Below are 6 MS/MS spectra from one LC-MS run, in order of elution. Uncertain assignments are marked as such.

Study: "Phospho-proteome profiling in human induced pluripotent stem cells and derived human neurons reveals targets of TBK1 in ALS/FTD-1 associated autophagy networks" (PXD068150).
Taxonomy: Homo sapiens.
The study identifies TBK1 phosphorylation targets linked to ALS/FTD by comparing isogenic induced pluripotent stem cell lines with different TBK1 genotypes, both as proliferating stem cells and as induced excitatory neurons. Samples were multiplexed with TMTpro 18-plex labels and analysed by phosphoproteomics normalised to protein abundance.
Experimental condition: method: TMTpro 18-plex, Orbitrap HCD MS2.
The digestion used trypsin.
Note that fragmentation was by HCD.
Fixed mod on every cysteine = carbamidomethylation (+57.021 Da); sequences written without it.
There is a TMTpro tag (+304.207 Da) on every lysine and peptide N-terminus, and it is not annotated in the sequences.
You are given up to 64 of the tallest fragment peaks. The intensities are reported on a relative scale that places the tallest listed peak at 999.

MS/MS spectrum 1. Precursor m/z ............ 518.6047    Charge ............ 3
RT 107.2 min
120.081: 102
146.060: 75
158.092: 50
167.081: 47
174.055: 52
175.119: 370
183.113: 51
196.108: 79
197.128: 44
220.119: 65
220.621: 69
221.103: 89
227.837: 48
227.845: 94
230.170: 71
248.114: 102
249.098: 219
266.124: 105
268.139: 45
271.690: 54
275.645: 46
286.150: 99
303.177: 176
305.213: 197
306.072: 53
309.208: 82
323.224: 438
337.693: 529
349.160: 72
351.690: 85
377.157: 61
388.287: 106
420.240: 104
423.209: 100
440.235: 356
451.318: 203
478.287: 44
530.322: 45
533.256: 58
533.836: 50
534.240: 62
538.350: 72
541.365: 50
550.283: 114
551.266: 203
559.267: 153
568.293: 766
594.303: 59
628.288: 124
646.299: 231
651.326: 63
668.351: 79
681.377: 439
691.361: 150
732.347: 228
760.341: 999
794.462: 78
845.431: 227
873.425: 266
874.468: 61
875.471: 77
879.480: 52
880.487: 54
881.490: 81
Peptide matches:
- QS(+79.97)SALIQHQR picked at isotope +2, probability 0.30
- QS(+79.97)SALLQHQR picked at isotope +2, probability 0.30
- QSS(+79.97)ALIQHQR picked at isotope +2, probability 0.30
Ions assigned (best match):
  158.092 y1-NH3
  175.119 y1
  220.621 y3++
  286.150 y2-NH3
  303.177 y2
  305.213 tag ion
  423.209 y3-NH3
  440.235 y3
  550.283 y4-H2O
  551.266 y4-NH3
  568.293 y4
  681.377 y5
  794.462 y6

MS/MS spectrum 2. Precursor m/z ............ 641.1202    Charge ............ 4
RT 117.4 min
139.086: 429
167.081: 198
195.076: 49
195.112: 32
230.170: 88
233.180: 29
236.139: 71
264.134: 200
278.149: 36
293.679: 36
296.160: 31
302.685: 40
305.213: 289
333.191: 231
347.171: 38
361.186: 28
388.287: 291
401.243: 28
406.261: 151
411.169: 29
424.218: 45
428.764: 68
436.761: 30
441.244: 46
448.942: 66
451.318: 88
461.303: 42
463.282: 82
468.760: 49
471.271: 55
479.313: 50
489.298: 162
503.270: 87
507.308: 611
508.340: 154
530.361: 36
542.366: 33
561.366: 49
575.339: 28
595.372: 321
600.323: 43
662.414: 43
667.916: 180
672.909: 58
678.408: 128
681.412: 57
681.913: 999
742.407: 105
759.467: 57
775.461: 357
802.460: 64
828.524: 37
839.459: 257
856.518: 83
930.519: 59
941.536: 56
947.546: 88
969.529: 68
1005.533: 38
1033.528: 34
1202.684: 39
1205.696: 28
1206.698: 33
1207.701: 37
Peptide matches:
- TTPPTQKPPS(-18.01)PPM(+15.99)SGK, probability 0.90
Calculated monoisotopic mass: 2560.4505 Da | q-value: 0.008 | Species: Homo sapiens | Order taken from the database: P3-T5
Ions assigned:
  139.086 int. PS(-18.01)-CO
  167.081 int. PS(-18.01)
  195.112 int. PP
  264.134 int. PPS(-18.01)
  278.149 int. TPP-H2O
  296.160 int. TPP
  305.213 tag ion
  361.186 int. PPS(-18.01)P
  406.261 b1
  411.169 int. S(-18.01)PPM(+15.99)
  424.218 int. PPTQ
  436.761 y6-CH4SO++
  451.318 y1
  468.760 y6++
  471.271 y7-CH4SO++
  479.313 a2
  489.298 b2-H2O
  503.270 y7++
  507.308 b2
  508.340 y2
  530.361 int. KP
  561.366 int. QK
  595.372 y3
  600.323 y9++
  662.414 int. TQK
  672.909 b7-H2O++
  678.408 y4-CH4SO
  681.913 b7++
  742.407 y4
  759.467 int. PTQK
  775.461 y5-CH4SO
  802.460 b5
  839.459 y5
  856.518 int. PPTQK
  930.519 b6
  941.536 y7-CH4SO
  1005.533 y7

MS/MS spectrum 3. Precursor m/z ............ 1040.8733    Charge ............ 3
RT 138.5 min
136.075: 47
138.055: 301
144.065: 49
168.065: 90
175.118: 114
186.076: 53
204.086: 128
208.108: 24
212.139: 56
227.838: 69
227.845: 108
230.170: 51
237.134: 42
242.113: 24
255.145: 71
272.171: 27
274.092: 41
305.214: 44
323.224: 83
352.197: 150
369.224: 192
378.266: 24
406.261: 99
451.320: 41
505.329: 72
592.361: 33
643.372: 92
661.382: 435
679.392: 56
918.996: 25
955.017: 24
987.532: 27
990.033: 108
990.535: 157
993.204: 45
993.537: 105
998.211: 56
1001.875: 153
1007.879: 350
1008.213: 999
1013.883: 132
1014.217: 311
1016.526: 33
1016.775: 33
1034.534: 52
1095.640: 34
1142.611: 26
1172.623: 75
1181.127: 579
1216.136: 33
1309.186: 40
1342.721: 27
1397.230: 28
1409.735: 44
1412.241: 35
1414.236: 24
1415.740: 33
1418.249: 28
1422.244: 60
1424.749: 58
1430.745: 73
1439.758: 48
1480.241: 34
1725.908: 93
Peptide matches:
- TVSS(+79.97)PPTSPRPGSAATVSASTSNIIPPR picked at isotope +1, probability 0.65
- TVSSPPTS(+79.97)PRPGSAATVSASTSNIIPPR picked at isotope +1, probability 0.20
Species: Homo sapiens
Ions assigned (best match):
  175.118 y1
  242.113 int. PGS
  255.145 y2-NH3
  272.171 y2
  305.214 tag ion
  352.197 y3-NH3
  369.224 y3
  378.266 a1
  406.261 b1
  505.329 b2
  592.361 b3
  661.382 b4-H3PO4
  990.033 y20++
  990.535 y20++ 13C
  1007.879 p-H3PO4+++
  1008.213 p-H3PO4+++ 13C
  1034.534 p-H2O+++
  1142.611 y11
  1172.623 y24-NH3++
  1181.127 y24++
  1342.721 y13
  1725.908 y18

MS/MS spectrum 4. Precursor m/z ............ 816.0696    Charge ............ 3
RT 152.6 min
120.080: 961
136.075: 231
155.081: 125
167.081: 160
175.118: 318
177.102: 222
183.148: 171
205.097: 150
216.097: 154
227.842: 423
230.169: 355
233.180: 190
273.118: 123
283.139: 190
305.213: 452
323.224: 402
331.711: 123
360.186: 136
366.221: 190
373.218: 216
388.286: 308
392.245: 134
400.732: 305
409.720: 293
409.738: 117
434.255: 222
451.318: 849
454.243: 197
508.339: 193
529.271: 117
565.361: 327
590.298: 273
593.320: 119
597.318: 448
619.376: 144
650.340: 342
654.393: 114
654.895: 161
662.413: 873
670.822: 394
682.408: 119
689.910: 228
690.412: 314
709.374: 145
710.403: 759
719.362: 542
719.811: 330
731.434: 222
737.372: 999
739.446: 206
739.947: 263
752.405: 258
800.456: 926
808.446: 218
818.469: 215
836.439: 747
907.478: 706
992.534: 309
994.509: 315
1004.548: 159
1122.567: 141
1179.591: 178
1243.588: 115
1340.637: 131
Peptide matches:
- SSGGGSVASQGFGFSS(+79.97)PNK, probability 0.98
Calculated monoisotopic mass: 2445.1823 Da | Species: Homo sapiens | Order taken from the database: S2-G4, F12-S16
Ions assigned:
  120.080 imm(F)
  177.102 int. GF-CO
  205.097 int. GF
  216.097 int. SQ
  273.118 int. SQG
  305.213 tag ion
  331.711 y3++
  366.221 y4-H3PO4++
  392.245 b1
  409.738 y5-H3PO4++
  451.318 y1
  565.361 y2
  593.320 b4
  650.340 b5
  662.413 y3
  709.374 a6
  719.362 b6-H2O
  731.434 y4-H3PO4
  737.372 b6
  808.446 a7
  818.469 y5-H3PO4
  836.439 b7
  907.478 b8
  994.509 b9
  1122.567 b10
  1179.591 b11

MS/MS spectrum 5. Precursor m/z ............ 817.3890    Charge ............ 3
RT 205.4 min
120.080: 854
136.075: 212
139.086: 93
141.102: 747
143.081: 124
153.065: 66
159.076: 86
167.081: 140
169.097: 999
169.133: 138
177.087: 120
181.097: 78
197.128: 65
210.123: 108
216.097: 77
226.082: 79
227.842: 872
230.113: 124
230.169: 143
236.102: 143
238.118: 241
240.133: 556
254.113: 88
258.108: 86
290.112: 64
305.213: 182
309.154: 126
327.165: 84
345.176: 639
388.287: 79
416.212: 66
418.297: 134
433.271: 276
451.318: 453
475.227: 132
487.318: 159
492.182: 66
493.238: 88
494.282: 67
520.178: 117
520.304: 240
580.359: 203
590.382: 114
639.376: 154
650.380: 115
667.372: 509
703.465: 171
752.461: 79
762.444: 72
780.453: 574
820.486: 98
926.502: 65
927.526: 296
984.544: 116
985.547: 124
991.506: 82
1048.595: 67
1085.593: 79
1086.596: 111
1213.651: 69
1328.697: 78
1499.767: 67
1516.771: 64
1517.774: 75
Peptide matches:
- QSFLFGTQNTS(+79.97)PSSPAAPAAS, probability 0.65
- QSFLFGTQNTSPS(+79.97)SPAAPAAS, probability 0.15
- QSFLFGTQNTSPSS(+79.97)PAAPAAS, probability 0.10
- QSFLFGTQNT(+79.97)SPSSPAAPAAS, probability 0.05
Ions assigned (best match):
  120.080 imm(F)
  159.076 y2-H2O
  177.087 y2
  230.113 y3-H2O
  240.133 int. PAA
  305.213 tag ion
  327.165 y4-H2O
  345.176 y4
  416.212 y5
  433.271 b1
  520.304 b2
  639.376 a3
  667.372 b3
  752.461 a4
  762.444 b4-H2O
  780.453 b4
  927.526 b5
  984.544 b6
  985.547 b6 13C
  1085.593 b7
  1213.651 b8

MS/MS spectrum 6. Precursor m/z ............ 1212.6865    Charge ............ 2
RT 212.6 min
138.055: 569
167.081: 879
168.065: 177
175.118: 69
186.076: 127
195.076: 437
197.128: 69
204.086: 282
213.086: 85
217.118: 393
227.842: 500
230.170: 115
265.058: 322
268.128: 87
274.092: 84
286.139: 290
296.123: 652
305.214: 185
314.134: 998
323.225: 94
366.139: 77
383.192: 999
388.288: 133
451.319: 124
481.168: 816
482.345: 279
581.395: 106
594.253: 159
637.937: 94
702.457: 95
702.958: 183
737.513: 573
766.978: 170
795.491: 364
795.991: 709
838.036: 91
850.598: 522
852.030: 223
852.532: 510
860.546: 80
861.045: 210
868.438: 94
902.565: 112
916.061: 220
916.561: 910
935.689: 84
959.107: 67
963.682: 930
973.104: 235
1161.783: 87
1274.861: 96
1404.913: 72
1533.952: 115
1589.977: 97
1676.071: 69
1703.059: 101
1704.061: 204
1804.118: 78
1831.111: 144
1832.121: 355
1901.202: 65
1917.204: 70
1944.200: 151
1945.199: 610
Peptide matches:
- KIIPTLEEGLQLPS(+79.97)PT, probability 0.99
Calculated monoisotopic mass: 2423.3574 Da | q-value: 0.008 | Species: Homo sapiens | Order taken from the database: P4-T5, P13-S14, P15-T16
Ions assigned:
  217.118 y2
  286.139 y3-H3PO4
  305.214 tag ion
  383.192 y4-H3PO4
  481.168 y4
  594.253 y5
  737.513 b1
  766.978 b8++
  795.491 b9++
  850.598 b2
  852.030 b10++
  916.061 b11++
  935.689 a3
  963.682 b3
  1161.783 b5
  1274.861 b6
  1589.977 b9
  1703.059 b10
  1704.061 b10 13C
  1831.111 b11
  1944.200 b12